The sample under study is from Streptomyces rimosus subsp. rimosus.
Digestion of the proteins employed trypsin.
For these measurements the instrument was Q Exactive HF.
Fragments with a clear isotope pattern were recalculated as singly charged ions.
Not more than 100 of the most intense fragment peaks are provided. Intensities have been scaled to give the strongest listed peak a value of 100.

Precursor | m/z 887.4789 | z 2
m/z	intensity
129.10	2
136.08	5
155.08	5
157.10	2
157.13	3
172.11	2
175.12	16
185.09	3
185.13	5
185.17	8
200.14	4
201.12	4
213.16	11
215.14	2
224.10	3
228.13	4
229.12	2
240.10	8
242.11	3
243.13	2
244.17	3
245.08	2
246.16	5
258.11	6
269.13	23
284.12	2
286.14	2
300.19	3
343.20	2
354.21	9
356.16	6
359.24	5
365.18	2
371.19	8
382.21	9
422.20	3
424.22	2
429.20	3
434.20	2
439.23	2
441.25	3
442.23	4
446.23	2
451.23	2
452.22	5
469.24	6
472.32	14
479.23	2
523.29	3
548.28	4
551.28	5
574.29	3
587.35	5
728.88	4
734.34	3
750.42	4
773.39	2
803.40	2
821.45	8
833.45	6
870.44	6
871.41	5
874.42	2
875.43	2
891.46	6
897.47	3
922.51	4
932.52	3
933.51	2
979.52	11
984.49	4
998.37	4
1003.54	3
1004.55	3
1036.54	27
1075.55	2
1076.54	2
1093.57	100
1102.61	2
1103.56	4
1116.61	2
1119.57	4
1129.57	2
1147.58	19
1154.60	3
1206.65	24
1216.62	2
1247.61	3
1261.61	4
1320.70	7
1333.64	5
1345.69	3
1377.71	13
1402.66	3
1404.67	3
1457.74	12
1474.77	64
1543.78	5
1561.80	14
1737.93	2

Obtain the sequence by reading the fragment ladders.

Precursor m/z 887.4789, charge 2+, neutral mass 1772.943 Da.

Here is the y series, read from the C-terminus and starting from water plus a proton (19.018):
y1 175.12: +156.10 = R
y2 246.16: +71.04 = A
y3 359.24: +113.08 = L/I
y4 472.32: +113.08 = L/I
y5 587.35: +115.03 = D
y6 750.42: +163.07 = Y
y7 821.45: +71.03 = A
y8 922.51: +101.06 = T
y9 979.52: +57.01 = G
y10 1036.54: +57.02 = G
y11 1093.57: +57.03 = G
y12 1206.65: +113.08 = L/I
y13 1320.70: +114.05 = N
y14 1377.71: +57.01 = G
y15 1474.77: +97.06 = P
y16 1561.80: +87.03 = S
MH+ minus the last y ion: 212.15 = possibly L/I + V (order not shown)

The b series is read from the N-terminus and starts from a proton (1.007):
b2 213.16: +212.15 = possibly L/I + V (order not shown)
b3 300.19: +87.03 = S

Combined: <212.15>SPGNLGGGTAYDLLAR. These steps give only the mass of each gap. Read L as L or I.

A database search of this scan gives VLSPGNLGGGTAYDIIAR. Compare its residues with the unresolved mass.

212.15 Da is VL, whose residues add up to 212.152.
The whole peptide comes to 1772.942 Da, against 1772.943 measured.

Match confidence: secure, 99%
What each peak is:
136.08: imm(Y)
155.08: int. PG
157.10: int. SP-CO
157.13: int. IA-CO
175.12: y1
185.09: int. SP
185.13: int. IA
185.17: a2
200.14: int. NL-CO
201.12: int. LS
213.16: b2
224.10: int. SPG-H2O
228.13: int. NL
242.11: int. SPG
246.16: y2
269.13: int. PGN
300.19: b3
356.16: int. SPGN
359.24: y3
382.21: int. PGNL
439.23: int. PGNLG
472.32: y4
551.28: b6-NH3
587.35: y5
728.88: y15-H2O^2+
750.42: y6
821.45: y7
922.51: y8
979.52: y9
1036.54: y10
1075.55: y11-H2O
1076.54: y11-NH3
1093.57: y11
1206.65: y12
1320.70: y13
1377.71: y14
1457.74: y15-NH3
1474.77: y15
1543.78: y16-H2O
1561.80: y16